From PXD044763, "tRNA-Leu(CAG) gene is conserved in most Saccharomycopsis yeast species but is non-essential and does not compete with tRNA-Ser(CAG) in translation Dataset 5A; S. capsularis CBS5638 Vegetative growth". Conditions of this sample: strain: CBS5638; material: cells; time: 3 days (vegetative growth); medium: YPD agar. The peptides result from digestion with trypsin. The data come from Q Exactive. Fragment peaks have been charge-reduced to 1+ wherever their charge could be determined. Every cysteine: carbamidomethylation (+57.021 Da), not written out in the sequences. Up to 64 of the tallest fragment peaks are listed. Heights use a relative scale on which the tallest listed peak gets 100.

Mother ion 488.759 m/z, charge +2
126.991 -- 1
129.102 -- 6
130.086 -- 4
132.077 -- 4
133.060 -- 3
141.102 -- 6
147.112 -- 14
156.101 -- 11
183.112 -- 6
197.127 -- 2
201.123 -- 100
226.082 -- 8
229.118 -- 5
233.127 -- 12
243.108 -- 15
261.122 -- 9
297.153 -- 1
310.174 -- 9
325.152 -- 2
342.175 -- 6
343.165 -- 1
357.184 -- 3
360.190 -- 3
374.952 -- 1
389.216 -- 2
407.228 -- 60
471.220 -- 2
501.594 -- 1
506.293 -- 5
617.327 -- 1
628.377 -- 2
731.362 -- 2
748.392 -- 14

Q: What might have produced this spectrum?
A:
1. DINQVPYK 99%

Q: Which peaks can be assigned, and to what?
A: 201.123 [a2] | 407.228 [y3] | 243.108 [int(NQ)] | 748.392 [y6] | 147.112 [y1] | 233.127 [int(PY-28)] | 261.122 [int(PY)] | 310.174 [y2] | 129.102 [y1-18] | 342.175 [int(NQV)] | 506.293 [y4] | 229.118 [b2] | 130.086 [y1-17] | 360.190 [int(VPY)] | 325.152 [b3-18] | 197.127 [int(VP)] | 471.220 [b4] | 731.362 [y6-17] | 389.216 [y3-18] | 617.327 [y5-17] | 343.165 [b3]

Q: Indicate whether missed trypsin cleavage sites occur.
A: No.